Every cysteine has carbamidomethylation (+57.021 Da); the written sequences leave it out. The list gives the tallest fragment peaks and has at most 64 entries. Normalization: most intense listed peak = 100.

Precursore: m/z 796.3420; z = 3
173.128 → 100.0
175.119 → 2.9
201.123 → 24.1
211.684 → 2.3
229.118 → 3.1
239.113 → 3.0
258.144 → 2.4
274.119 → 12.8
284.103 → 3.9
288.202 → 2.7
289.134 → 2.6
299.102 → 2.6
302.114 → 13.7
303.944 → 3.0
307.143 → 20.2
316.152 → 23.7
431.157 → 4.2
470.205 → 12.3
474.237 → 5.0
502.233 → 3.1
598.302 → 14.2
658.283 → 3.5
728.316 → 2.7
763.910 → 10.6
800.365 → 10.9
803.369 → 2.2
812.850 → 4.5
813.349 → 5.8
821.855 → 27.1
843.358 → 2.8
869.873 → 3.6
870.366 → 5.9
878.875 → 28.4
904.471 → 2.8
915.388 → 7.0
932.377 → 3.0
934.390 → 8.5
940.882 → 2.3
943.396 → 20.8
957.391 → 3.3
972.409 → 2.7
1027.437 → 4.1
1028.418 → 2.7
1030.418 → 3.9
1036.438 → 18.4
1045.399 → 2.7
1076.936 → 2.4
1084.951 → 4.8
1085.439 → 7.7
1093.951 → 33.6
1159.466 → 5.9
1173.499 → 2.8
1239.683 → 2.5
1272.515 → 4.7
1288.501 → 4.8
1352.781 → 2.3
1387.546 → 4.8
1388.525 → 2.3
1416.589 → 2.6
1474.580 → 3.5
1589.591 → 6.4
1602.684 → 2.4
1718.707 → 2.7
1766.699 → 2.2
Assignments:
y2+: 307.143
y3+: 470.205
y4+: 598.302
y6+: 800.365
y7+: 915.388
y8+: 1030.418
y9+: 1159.466
y10++: 658.283
y13++: 821.855
y14++: 878.875
y15++: 943.396
y16++: 1036.438
y17++: 1093.951
b2+: 201.123
b3+: 316.152
b4+: 502.233
y2-H2O+: 289.134
y13-H2O++: 812.850
y13-NH3++: 813.349
y14-H2O++: 869.873
y14-NH3++: 870.366
y15-H2O++: 934.390
y16-H2O++: 1027.437
y17-H2O++: 1084.951
y17-NH3++: 1085.439
a2+: 173.128
a4+: 474.237
int(LD): 229.118
int(DW-CO): 274.119
int(DW): 302.114
int(DWE): 431.157
int(PTERED): 728.316
Possible identities: {"SLDWENPTEREDDSDKYCK": "99%"}
Mods: only the fixed ones | Elemental formula: C99H147N27O40S | Theoretical neutral mass: 2386.0019 Da | Explained intensity: 81% | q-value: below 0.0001 | Protein's organism: Mus musculus | Neutral mass: 2386.004 Da

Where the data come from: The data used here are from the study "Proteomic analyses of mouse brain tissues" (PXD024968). The sample was prepared from Mus musculus. The study examines brain proteome changes in a creatine transporter (Slc6a8) knockout mouse model of creatine transporter deficiency and the effect of intranasal dodecyl creatine ester treatment. Label-free proteomics was done on cortex, hippocampus, cerebellum, brain stem and muscle from wild-type, vehicle-treated knockout and treated knockout mice (8 per group). This run set holds vehicle-treated knockout and wild-type mice. Proteolysis was carried out with trypsin. Instrument: Q Exactive HF; fragmentation: HCD.